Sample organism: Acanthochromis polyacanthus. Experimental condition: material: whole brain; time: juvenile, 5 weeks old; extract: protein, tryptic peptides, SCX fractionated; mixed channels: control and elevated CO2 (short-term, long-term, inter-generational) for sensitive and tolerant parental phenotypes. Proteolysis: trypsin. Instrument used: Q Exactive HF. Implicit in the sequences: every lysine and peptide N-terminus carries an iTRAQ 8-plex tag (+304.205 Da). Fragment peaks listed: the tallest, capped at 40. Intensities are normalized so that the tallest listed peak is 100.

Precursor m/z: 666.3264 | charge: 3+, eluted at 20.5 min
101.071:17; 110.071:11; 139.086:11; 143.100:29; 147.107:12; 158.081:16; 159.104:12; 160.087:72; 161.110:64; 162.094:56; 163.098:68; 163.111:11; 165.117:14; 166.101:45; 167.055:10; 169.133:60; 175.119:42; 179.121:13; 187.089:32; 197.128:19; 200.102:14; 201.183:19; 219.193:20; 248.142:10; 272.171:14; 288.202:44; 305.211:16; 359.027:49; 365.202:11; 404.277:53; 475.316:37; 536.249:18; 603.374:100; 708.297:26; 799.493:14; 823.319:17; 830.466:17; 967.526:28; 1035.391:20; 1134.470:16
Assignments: 175.119 [y1 +R]; 536.249 [y4 +EMT]; 708.297 [y6 +GD]; 823.319 [y7 +D]; 404.277 [b1 +V]; 475.316 [b2 +A]; 603.374 [b3 +Q]; 799.493 [b5 +PV]; 1134.470 [y10-CH4SO]; 101.071 [immonium Q]; 305.211 [whole tag]
Best match: VAQPVVEM[+15.9949]DGDEMTR (99%)
Elemental formula: C75[13C]7H137N22[15N]O30S2; Cleavages seen: 8 of 14; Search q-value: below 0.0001; Protein match: Isocitrate dehydrogenase [NADP] (A0A3Q1G8R7); Position in protein: 47-61; Taxon: Acanthochromis polyacanthus; Residues whose order the peaks leave open: P4-V5, V6-M8, G10-D11, E12-T14